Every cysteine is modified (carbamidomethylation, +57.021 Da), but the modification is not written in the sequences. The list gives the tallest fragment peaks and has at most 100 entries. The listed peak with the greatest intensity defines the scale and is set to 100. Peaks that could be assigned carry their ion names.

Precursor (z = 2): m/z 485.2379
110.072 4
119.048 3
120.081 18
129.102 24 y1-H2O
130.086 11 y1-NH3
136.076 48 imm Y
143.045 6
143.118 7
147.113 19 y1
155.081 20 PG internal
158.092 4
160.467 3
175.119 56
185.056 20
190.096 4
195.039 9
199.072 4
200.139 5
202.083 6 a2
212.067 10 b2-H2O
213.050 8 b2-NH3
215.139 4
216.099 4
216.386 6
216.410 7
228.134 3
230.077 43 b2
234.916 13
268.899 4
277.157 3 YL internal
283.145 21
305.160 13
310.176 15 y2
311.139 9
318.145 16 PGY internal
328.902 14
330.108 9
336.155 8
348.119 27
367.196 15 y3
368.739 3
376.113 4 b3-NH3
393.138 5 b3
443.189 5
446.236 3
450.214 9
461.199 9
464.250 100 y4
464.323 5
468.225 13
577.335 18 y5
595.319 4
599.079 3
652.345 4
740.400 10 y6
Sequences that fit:
* DNYLPGYK [very high]
Calculated monoisotopic mass: 968.4603 Da | Share of listed intensity explained: 52% | Cleavages seen: 6 of 7 | Taxon: Anncaliia algerae | Neutral mass: 968.461 Da | Order taken from the database: D1-N2

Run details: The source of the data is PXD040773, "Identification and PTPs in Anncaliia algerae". Organism(s): Anncaliia algerae. Experimental condition: material: purified polar tubes from germinated spores; extract: total extract: 2.5% SDS with 100 mM DTT. Digestion protease: trypsin. The measurements used Q Exactive HF as the mass spectrometer and HCD for fragmentation.